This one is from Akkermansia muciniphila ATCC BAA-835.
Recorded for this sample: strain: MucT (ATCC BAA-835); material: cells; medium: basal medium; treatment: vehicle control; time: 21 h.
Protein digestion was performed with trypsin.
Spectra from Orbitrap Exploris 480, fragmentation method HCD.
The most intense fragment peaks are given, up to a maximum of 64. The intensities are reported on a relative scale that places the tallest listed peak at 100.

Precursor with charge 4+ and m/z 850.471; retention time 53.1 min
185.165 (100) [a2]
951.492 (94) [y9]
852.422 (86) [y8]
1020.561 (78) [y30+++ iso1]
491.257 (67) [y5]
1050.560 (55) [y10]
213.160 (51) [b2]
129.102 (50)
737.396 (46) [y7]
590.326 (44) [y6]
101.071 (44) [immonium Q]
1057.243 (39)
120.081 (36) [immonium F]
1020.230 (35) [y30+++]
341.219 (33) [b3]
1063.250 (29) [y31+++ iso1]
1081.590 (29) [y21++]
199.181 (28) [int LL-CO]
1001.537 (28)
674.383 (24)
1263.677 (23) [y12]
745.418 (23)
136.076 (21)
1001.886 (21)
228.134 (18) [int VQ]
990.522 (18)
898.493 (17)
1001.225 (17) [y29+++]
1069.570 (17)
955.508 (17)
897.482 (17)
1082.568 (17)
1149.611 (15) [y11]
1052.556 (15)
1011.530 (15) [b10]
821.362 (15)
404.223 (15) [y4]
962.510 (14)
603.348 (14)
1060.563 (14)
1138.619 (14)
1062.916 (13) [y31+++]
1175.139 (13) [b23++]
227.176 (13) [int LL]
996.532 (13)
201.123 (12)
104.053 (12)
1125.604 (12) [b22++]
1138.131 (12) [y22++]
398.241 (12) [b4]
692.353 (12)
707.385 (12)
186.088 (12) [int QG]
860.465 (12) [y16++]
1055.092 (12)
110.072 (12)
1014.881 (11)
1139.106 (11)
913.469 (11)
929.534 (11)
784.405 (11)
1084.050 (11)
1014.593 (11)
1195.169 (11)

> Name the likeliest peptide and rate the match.
LVQGPCDAVKLLGNGTLTKNLNVVVDFVSASAR
Confidence: very strong